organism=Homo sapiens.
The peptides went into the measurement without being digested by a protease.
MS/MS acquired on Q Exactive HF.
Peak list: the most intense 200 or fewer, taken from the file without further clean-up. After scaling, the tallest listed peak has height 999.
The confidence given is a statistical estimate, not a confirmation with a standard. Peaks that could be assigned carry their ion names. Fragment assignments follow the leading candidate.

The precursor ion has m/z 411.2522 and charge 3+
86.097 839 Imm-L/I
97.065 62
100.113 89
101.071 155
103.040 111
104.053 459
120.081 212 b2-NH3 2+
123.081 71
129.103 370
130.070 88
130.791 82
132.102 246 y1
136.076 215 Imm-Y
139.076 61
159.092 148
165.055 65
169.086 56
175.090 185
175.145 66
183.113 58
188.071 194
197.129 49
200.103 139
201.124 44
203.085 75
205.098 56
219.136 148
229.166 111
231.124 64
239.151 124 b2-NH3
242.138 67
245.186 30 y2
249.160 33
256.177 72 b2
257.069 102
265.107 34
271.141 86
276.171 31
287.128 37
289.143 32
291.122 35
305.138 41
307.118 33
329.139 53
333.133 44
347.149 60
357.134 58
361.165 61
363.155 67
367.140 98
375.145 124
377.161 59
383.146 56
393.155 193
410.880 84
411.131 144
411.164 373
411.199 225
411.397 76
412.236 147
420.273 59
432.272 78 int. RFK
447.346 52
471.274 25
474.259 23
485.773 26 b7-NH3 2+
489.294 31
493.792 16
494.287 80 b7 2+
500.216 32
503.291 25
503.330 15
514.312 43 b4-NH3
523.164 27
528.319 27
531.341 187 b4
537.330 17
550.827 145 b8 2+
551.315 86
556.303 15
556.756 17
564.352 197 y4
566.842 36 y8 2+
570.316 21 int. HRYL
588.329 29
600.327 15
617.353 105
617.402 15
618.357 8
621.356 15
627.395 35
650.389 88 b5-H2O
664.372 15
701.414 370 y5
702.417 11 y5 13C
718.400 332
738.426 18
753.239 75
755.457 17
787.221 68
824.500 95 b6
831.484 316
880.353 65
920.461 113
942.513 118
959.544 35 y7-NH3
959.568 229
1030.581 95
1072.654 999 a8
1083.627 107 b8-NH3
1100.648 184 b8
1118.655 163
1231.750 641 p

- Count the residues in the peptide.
  Its length is 9 residues.

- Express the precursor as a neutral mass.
  First m/z − 1.00728, then × 3: 1230.735 Da.

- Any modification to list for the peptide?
  Nope.

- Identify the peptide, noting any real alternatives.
  VRFKHRYLL
Estimated confidence: 99%

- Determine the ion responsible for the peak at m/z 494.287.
  It is b7 2+ at m/z 494.287: the first 7 residues (VRFKHRY), charge 2+.

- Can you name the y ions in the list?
  y1, y2, y4, y5 and y8.

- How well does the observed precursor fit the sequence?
  Calc. m/z 411.2523, error -0.1 ppm.

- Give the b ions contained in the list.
  b2, b4, b6, b7 and b8.